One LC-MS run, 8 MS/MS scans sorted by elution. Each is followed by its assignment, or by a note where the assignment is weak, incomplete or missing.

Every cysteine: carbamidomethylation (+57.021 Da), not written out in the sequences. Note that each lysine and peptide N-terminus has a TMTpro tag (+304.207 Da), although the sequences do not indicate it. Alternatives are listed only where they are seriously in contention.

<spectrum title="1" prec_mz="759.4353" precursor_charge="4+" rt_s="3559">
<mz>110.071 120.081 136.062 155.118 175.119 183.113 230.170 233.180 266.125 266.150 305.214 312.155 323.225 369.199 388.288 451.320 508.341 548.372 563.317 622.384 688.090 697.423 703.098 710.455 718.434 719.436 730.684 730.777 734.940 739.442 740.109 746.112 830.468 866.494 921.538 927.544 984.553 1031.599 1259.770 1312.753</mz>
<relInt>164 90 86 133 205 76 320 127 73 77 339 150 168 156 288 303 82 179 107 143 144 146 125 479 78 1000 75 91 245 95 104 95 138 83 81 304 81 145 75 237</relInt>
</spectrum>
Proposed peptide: SKIGS[Phospho]TENLKHQPGGGK (prob. 0.35); else S[Phospho]KIGSTENLKHQPGGGK (prob. 0.30); else SKIGST[Phospho]ENLKHQPGGGK (prob. 0.25)
Too few site-determining ions to place the modification firmly.
Taxon: Homo sapiens
Labelled peaks, taking the likeliest candidate: 719.436 y5+; 305.214 cleaved tag; 451.320 y1+; 734.940 parent-H3PO4++++; 110.071 Imm-H; 622.384 y4+; 830.468 y6-NH3+; 508.341 y2+; 984.553 y7+

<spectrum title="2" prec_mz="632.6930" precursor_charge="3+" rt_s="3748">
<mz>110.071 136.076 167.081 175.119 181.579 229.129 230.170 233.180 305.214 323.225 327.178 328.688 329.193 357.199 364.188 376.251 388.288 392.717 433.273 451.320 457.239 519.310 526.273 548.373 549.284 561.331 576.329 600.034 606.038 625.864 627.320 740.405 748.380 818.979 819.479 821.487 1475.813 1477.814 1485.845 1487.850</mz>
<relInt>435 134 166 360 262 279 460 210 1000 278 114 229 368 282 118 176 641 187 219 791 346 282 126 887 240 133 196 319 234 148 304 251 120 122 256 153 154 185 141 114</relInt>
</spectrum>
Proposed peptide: EDLSKS[Phospho]PK (prob. 0.70); else EDLS[Phospho]KSPK (prob. 0.15)
Too few site-determining ions to place the modification firmly.
Taxon: Homo sapiens
Labelled peaks, taking the likeliest candidate: 305.214 cleaved tag; 548.373 y2+; 451.320 y1+; 600.034 parent-H3PO4+++; 549.284 b2+; 625.864 b6-H3PO4++

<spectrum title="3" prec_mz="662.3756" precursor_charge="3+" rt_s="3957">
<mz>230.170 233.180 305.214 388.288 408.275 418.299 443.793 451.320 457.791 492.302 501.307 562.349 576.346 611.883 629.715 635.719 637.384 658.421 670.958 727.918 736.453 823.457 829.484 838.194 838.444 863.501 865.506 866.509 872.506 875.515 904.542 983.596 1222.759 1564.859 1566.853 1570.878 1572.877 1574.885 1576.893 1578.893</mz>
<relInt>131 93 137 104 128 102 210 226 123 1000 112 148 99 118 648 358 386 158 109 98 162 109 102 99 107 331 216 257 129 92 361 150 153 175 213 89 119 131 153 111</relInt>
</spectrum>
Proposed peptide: LTRPAAS[Phospho]PAVGEK (prob. 0.99)
Theoretical neutral mass: 1984.1004 Da
Backbone bonds with an ion: 6 of 12
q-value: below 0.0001
Taxon: Homo sapiens
Labelled peaks: 492.302 b7-H3PO4++; 629.715 parent-H3PO4+++; 637.384 y3+; 904.542 y6+; 451.320 y1+; 736.453 y4+; 658.421 b3-NH3+; 983.596 b7-H3PO4+; 562.349 y2-H2O+; 305.214 cleaved tag; 457.791 b6++; 418.299 b1+; 576.346 b9-H3PO4++

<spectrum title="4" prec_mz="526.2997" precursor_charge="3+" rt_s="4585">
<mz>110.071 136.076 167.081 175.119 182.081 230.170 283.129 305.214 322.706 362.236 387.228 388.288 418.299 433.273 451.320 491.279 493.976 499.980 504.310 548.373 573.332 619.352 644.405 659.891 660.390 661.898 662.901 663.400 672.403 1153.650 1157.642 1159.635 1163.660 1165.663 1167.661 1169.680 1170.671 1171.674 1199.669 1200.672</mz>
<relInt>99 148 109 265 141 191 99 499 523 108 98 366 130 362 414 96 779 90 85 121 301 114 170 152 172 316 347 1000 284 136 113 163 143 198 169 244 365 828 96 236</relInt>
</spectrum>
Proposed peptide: GAWAS[Phospho]LKR (prob. 0.90)
Theoretical neutral mass: 1575.8784 Da
Backbone bonds with an ion: 4 of 7
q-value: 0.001
Taxon: Homo sapiens
Labelled peaks: 305.214 cleaved tag; 433.273 b2+; 175.119 y1+; 619.352 b3+; 362.236 b1+

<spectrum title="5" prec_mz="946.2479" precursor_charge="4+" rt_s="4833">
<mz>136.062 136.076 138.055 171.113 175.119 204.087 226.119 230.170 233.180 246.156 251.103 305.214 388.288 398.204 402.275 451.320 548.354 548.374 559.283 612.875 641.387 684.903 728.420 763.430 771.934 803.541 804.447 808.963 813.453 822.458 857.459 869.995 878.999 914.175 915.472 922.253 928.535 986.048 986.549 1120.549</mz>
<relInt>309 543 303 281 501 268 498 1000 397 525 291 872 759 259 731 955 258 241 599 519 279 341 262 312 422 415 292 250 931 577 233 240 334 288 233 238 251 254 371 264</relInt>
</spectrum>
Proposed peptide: KVTGTEGSSSTLVDYTSTSSTGGS[Phospho]PVRK (prob. 0.40); else KVTGTEGSSSTLVDY[Phospho]TSTSSTGGSPVRK (prob. 0.10); else KVTGTEGSSSTLVDYTS[Phospho]TSSTGGSPVRK (prob. 0.10); else KVTGTEGSSSTLVDYTSTS[Phospho]STGGSPVRK (prob. 0.05)
Too few site-determining ions to place the modification firmly.
Labelled peaks, taking the likeliest candidate: 451.320 y1+; 813.453 b11-H2O++; 305.214 cleaved tag; 402.275 y4++; 822.458 b11++; 136.076 Imm-Y; 612.875 b6++; 771.934 b10++; 803.541 y4+; 986.549 b14++ M+1; 684.903 b8++; 878.999 b12++; 641.387 b7++; 728.420 b9++; 548.354 b5++; 986.048 b14++; 928.535 b13++; 869.995 b12-H2O++; 857.459 y14-H3PO4++

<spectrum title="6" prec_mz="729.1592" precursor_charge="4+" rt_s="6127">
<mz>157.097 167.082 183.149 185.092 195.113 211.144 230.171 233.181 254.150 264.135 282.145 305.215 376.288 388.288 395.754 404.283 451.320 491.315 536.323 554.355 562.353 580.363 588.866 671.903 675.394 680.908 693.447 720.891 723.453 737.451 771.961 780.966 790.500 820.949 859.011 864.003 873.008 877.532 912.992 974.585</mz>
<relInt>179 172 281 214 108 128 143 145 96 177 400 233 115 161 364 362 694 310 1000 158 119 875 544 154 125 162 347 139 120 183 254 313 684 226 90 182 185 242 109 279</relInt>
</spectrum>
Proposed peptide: VSPSKS[Phospho]PSLSPSPPSPLEK (prob. 0.95)
Theoretical neutral mass: 2912.6082 Da
Backbone bonds with an ion: 11 of 18
Taxon: Homo sapiens
Labelled peaks: 536.323 y7++; 580.363 y2+; 451.320 y1+; 790.500 y4+; 588.866 b6-H3PO4++; 282.145 internal PSP; 395.754 y4++; 404.283 b1+; 693.447 y3+; 780.966 b10-H3PO4++; 491.315 b2+; 183.149 internal PL-CO; 974.585 y6+; 877.532 y5+; 305.215 cleaved tag; 820.949 b10-H2O++; 185.092 internal SP; 873.008 b12-H3PO4++; 737.451 b9-H3PO4++; 157.097 internal SP-CO; 264.135 internal PSP-H2O; 167.082 internal SP-H2O; 680.908 b8-H3PO4++; 554.355 b5++; 720.891 b8-H2O++; 211.144 internal PL; 675.394 b4+; 562.353 y2-H2O+; 376.288 a1+; 912.992 b12-H2O++; 195.113 internal PP

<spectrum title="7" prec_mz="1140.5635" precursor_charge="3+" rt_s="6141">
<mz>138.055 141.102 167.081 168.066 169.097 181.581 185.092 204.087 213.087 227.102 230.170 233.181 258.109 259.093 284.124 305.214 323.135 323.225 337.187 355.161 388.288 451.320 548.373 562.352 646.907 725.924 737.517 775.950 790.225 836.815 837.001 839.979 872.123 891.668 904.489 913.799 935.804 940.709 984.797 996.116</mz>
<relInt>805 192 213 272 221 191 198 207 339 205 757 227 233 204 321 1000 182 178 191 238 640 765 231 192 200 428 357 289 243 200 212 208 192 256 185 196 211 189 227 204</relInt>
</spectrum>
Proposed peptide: KIAELEEEQSQGSTTNS[Phospho]DWM[Oxidation]K (prob. 0.30); else KIAELEEEQSQGS[Phospho]TTNSDWM[Oxidation]K (prob. 0.20); else KIAELEEEQSQGSTT[Phospho]NSDWM[Oxidation]K (prob. 0.15); else KIAELEEEQSQGST[Phospho]TNSDWM[Oxidation]K (prob. 0.15)
Too few site-determining ions to place the modification firmly.
Labelled peaks, taking the likeliest candidate: 305.214 cleaved tag; 451.320 y1+; 737.517 b1+; 775.950 b8++; 839.979 b9++; 646.907 b6++

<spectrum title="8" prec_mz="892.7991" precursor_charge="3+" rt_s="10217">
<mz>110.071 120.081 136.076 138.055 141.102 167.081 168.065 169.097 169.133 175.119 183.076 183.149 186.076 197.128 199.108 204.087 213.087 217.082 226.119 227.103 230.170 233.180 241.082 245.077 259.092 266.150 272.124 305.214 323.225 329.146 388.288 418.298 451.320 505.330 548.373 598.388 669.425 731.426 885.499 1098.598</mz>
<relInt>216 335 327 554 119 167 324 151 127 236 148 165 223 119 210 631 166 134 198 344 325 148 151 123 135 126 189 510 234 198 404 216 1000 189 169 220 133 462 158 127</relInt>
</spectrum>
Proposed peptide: LSPEPWT[Phospho]PETGLVTDAFK (prob. 0.85); else LSPEPWTPET[Phospho]GLVTDAFK (prob. 0.05)
Too few site-determining ions to place the modification firmly.
Theoretical neutral mass: 2675.3745 Da
Backbone bonds with an ion: 7 of 17
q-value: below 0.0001
Labelled peaks, taking the likeliest candidate: 451.320 y1+; 305.214 cleaved tag; 731.426 b4+; 120.081 Imm-F; 598.388 y2+; 418.298 b1+; 505.330 b2+; 885.499 y5+; 669.425 y3+

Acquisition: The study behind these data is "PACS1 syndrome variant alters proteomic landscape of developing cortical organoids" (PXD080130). Organism(s): Homo sapiens. Organoids were sonicated and digested with trypsin on S-Traps, then labelled in five TMTpro 16-plexes with a pooled reference channel. Peptides were split for high-pH reverse-phase fractionation (8 fractions) and Fe-NTA phosphopeptide enrichment (5 fractions), then analysed on an Orbitrap Fusion Lumos. Proteins were cut into peptides with trypsin. Fragment spectra were generated by HCD and measured on Orbitrap Fusion Lumos.